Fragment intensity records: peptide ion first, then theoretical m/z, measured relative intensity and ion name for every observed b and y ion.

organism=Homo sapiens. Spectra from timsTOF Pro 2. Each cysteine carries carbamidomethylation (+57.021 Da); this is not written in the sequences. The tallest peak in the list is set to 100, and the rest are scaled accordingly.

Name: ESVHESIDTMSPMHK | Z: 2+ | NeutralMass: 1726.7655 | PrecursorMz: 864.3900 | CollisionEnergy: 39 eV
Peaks
453.209 100 b4, 582.252 85 b5, 415.212 58 y3, 897.395 57 b8, 831.385 45 y7, 284.172 42 y2,
512.265 41 y4, 1146.528 41 y10, 946.412 25 y8, 1216.515 25 b11, 1275.571 22 y11, 669.284 11 b6,
599.297 9 y5, 998.443 9 b9, 1129.483 9 b10

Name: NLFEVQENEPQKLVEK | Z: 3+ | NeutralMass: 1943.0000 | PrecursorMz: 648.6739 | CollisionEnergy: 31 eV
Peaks
858.944 100 y14++, 785.410 34 y13++, 720.888 24 y12++, 671.354 22 y11++, 276.155 20 y2, 375.203 16 b3,
915.486 15 y15++, 488.308 14 y4, 504.245 14 b4, 970.557 14 y8, 860.415 8 b7, 1084.600 8 y9,
785.399 3 b13++, 744.461 3 y6

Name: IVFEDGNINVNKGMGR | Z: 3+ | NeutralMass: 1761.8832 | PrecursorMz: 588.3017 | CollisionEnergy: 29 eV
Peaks
775.873 100 y14++, 825.407 36 y15++, 702.338 26 y13++, 580.304 17 y11++, 438.229 15 y8++, 637.817 14 y12++,
213.160 12 b2, 1159.600 12 y11, 232.140 12 y2, 761.409 11 y7, 360.228 11 b3, 662.340 11 y6,
875.452 11 y8, 551.793 10 y10++, 1403.670 8 y13, 988.536 8 y9, 1274.627 6 y12, 494.771 6 y9++,
420.202 4 y4, 489.271 3 b4, 1102.579 3 y10

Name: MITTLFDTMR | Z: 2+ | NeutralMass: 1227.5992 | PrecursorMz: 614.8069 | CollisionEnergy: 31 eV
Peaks
1097.566 100 y9, 883.434 83 y7, 984.482 79 y8, 522.234 54 y4, 346.180 52 b3, 707.380 51 b6,
669.302 47 y5, 560.311 38 b5, 407.207 28 y3, 245.132 24 b2, 782.387 8 y6

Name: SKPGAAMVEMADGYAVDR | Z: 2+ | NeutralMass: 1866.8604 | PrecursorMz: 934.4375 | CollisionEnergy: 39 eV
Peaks
216.134 100 b2, 623.315 81 y5, 680.336 80 y6, 643.323 71 b7, 1578.729 71 b16, 1188.539 65 b12,
1126.483 63 y10, 512.283 60 b6, 871.434 58 b9, 1427.629 56 y13, 441.246 55 b5, 795.363 38 y7,
742.392 37 b8, 1356.592 29 y12, 1002.475 27 b10, 866.400 26 y8, 997.441 26 y9, 1225.552 13 y11

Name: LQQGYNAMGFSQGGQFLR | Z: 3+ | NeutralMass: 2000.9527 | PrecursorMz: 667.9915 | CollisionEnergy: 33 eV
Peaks
677.373 100 y6, 892.464 94 y8, 775.373 46 b7, 704.336 40 b6, 805.432 35 y7, 435.271 30 y3,
403.219 28 y7++, 1096.553 26 y10, 1039.532 21 y9, 590.293 20 b5, 788.372 18 y14++, 563.330 16 y4,
620.352 16 y5, 446.735 15 y8++, 963.435 15 b9, 288.203 15 y2, 427.230 15 b4, 614.301 14 y11++,
370.208 13 b3, 1110.504 13 b10, 548.780 12 y10++, 906.414 9 b8, 1227.594 8 y11, 1197.536 8 b11,
520.270 6 y9++

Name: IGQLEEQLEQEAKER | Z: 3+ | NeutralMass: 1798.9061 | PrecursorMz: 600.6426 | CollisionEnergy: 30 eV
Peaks
843.918 100 y14++, 694.836 43 y11++, 751.378 31 y12++, 299.171 23 b3, 815.408 21 y13++, 630.315 14 y10++,
632.336 14 y5, 760.395 14 y6, 503.294 13 y4, 1002.521 11 y8, 304.162 10 y2, 1040.526 10 b9,
1130.580 10 y9, 412.255 9 b4, 445.222 9 y7++, 501.764 9 y8++, 565.794 8 y9++, 889.437 7 y7,
1259.623 7 y10, 432.257 7 y3, 541.298 6 b5, 1168.584 5 b10, 1388.665 4 y11, 798.399 3 b7,
670.341 3 b6, 911.483 1 b8, 1501.749 1 y12

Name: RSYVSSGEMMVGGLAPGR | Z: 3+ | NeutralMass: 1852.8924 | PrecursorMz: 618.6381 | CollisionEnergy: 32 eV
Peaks
627.357 100 y7, 866.400 46 b8, 570.336 37 y6, 726.426 34 y8, 1128.481 22 b10, 997.441 21 b9,
400.230 16 y4, 857.466 11 y9, 329.193 9 y3, 737.358 9 b7, 499.224 8 b9++, 506.272 7 b4,
513.314 6 y5, 433.704 6 b8++, 593.304 5 b5, 564.744 5 b10++, 671.300 4 b13++, 680.336 3 b6,
642.789 3 b12++, 369.182 3 b7++, 407.204 3 b3, 232.140 3 y2, 363.716 3 y8++, 614.278 3 b11++,
1227.550 2 b11, 727.842 2 b14++, 587.789 2 y12++, 840.398 2 b17++, 1341.593 2 b13, 988.507 2 y10,
849.403 2 y17++, 763.361 1 b15++, 1174.571 1 y12, 805.887 1 y16++, 1117.549 1 y11, 1284.571 1 b12